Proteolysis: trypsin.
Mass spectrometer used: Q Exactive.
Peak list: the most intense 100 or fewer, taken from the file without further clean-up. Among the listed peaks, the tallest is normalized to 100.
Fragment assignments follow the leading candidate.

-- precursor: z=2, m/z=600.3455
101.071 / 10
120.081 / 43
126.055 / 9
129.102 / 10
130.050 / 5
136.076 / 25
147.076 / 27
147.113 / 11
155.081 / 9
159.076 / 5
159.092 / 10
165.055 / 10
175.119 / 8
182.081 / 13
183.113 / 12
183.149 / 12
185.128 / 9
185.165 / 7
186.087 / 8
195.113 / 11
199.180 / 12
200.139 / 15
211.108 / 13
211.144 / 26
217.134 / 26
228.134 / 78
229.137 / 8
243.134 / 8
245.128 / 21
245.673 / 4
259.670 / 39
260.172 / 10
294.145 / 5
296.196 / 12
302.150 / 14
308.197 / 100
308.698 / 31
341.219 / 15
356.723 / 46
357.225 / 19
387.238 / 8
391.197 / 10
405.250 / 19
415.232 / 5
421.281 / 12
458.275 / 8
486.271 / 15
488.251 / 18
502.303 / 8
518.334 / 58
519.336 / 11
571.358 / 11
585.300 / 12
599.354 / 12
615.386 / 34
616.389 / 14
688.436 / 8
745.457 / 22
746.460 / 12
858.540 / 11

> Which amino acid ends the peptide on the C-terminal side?
A = alanine.

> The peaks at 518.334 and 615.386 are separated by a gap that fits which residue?
The residue matching the gap of 97.052 is proline (P), residue mass 97.053.

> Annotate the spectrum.
ion	m/z
immonium F	120.081
y2	147.076
a2	183.149
b2	211.144
y3	294.145
internal PFG	302.150
internal PLP	308.197
y4	391.197
internal PLPP	405.250
b4	421.281
internal PPPPP	486.271
y5	488.251
internal PLPPP	502.303
b5	518.334
b5 M+1	519.336
y6	585.300
internal PLPPPP	599.354
b6	615.386
b6 M+1	616.389

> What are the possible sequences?
LPLPPPPPPFGA
Confidence in the match: 0.98

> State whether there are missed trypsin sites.
No, none.

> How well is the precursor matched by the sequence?
The theoretical value, m/z 600.3448, yields a relative error of +1.2 ppm.

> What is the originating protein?
Twitching motility protein (Synpcc7942_2349, Q31KP0), residues 7 to 18.

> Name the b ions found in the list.
b2, b4, b5 and b6.